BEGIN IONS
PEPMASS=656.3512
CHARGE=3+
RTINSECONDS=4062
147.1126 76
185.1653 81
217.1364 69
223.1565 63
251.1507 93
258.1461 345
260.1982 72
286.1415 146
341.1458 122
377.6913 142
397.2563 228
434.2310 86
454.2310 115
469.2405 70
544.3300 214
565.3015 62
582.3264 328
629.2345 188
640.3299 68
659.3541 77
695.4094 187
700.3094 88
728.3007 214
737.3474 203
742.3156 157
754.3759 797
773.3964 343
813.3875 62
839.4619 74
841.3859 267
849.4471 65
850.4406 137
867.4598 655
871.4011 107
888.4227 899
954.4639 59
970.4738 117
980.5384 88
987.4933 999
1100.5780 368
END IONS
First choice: [+57.0215]-DLKPENILVDNDFHIK
Confidence in the match: 0.65
Annotation:
mz,ion
147.1126,y1
223.1565,int(HI-CO)
251.1507,int(HI)
258.1461,a2
260.1982,y2
286.1415,b2
341.1458,int(PEN)
377.6913,b6^2
397.2563,y3
434.2310,b7^2
454.2310,int(PENI)
469.2405,int(KPEN)
544.3300,y4
640.3299,b5
659.3541,y5
737.3474,b6-NH3
754.3759,b6
773.3964,y6
839.4619,a7
849.4471,b7-H2O
850.4406,b7-NH3
867.4598,b7
871.4011,y7-NH3
888.4227,y7
970.4738,y8-NH3
980.5384,b8
987.4933,y8
1100.5780,y9

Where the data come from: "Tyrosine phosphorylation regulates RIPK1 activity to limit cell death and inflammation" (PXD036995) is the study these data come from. Organism: Homo sapiens. Digestion enzyme: trypsin. The fragmentation method was HCD, and the measurements were made on Orbitrap Fusion.